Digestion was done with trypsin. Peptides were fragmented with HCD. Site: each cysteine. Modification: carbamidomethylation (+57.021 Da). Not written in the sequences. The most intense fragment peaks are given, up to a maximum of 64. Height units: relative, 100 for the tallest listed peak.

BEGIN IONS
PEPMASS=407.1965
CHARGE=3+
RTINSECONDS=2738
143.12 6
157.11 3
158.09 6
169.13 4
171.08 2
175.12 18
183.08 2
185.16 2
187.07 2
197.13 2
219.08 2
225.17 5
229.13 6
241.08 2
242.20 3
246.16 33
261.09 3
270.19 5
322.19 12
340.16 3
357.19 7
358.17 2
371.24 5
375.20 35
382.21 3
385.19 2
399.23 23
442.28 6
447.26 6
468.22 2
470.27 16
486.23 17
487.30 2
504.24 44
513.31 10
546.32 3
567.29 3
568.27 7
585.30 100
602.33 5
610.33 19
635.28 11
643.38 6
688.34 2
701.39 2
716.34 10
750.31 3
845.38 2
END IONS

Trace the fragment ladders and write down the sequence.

With a charge of 3+, the precursor at m/z 407.1965 amounts to 1218.568 Da as a neutral molecule.

y series | from C-terminus | start H2O + H+ (19.018):
y1 175.12: +156.10 = R
y2 246.16: +71.04 = A
y3 375.20: +129.04 = E
y4 504.24: +129.04 = E
y5 635.28: +131.04 = M
y6 750.31: +115.03 = D
Gap from the last y ion to MH+: 469.26 = a stretch that the mass alone does not identify

b series, read from the N-terminus, beginning at a proton (1.007):
b2 270.19: +269.18 = a gap consistent with L/I + R
b3 399.23: +129.04 = E
b4 470.27: +71.04 = A
b5 585.30: +115.03 = D
b6 716.34: +131.04 = M
b7 845.38: +129.04 = E
Delta mass, final b ion to full peptide (MH+ minus water): 356.18 = a stretch that the mass alone does not identify

From these steps alone: <gap 269.18>EADMEEAR.

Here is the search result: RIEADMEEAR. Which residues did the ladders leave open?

Gap 269.18 -> RI (269.185)
Calculated mass 1218.566 Da; observed 1218.568 Da.

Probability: 99%
Peak labels: [(157.11, "y1-H2O"), (158.09, "y1-NH3"), (175.12, "y1"), (187.07, "int. AD"), (229.13, "y2-NH3"), (242.20, "a2"), (246.16, "y2"), (261.09, "int. ME"), (270.19, "b2"), (357.19, "y3-H2O"), (358.17, "y3-NH3"), (371.24, "a3"), (375.20, "y3"), (382.21, "b3-NH3"), (399.23, "b3"), (442.28, "a4"), (470.27, "b4"), (486.23, "y4-H2O"), (504.24, "y4"), (567.29, "b5-H2O"), (568.27, "b5-NH3"), (585.30, "b5"), (635.28, "y5"), (688.34, "a6"), (716.34, "b6"), (750.31, "y6"), (845.38, "b7")]